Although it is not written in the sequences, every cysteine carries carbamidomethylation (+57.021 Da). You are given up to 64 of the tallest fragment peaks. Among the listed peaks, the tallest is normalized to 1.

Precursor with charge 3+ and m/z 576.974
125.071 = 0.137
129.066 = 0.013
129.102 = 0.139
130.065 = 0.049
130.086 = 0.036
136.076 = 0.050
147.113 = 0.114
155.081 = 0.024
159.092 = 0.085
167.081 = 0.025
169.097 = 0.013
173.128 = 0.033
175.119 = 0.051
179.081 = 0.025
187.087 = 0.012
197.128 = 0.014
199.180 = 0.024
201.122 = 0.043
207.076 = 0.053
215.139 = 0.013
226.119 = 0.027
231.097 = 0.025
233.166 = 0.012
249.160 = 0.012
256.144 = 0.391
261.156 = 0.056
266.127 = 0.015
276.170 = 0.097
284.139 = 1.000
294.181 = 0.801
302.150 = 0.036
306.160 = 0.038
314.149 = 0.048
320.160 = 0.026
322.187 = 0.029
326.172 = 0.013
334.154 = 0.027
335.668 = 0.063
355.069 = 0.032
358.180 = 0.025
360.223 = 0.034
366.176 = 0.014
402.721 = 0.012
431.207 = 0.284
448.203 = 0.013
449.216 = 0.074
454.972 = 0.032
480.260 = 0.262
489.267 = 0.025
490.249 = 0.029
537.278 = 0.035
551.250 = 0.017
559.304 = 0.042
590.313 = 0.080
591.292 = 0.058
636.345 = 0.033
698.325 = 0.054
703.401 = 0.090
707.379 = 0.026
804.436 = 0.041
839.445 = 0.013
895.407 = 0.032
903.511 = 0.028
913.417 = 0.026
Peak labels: y1-H2O 129.102, y1-NH3 130.086, y1 147.113, a2 201.122, y2 261.156, y3 360.223, b3 366.176, b8-H2O++ 448.203, y4 489.267, b5 551.250, y5 590.313, b6 698.325, y6 703.401, b8-H2O 895.407, y8 903.511, b8 913.417
Likeliest peptide: DIHQGFQSLLTEVNK (confidence 90%)
Explained intensity: 16%; Observed mass: 1727.900 Da

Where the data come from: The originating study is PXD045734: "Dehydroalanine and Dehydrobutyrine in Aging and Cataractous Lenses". Sample source (organism): Homo sapiens. Sample conditions: material: lens fiber cells; extract: urea-insoluble fraction; lens region: inner nucleus. The peptides result from digestion with trypsin. Acquisition details: instrument Q Exactive, fragmentation HCD.